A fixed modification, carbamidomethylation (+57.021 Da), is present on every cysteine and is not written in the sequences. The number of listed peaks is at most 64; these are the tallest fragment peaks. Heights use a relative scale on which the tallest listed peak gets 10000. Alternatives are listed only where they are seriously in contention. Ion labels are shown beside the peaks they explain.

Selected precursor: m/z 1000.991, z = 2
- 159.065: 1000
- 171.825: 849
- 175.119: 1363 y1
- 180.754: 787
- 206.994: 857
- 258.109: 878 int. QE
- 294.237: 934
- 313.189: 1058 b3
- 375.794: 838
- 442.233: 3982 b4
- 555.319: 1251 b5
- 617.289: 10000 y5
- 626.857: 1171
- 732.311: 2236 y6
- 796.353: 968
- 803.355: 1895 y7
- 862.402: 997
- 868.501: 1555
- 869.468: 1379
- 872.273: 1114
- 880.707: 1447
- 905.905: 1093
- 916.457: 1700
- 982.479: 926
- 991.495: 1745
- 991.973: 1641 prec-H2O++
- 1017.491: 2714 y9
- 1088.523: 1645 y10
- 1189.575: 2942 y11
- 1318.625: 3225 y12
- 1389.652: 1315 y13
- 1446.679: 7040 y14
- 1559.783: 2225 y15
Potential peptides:
- LAQELGAETATLADPSEER (confident, 99%)
Calculated mass: 1999.9698 Da
Matched intensity: 70%
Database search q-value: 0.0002
Observed mass: 1999.967 Da
Residues the ladder does not order: L1-Q3, T11-L12, P15-E18

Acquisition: Proteins were proteolysed with trypsin. Precursors were fragmented using HCD; instrument: LTQ Orbitrap Elite.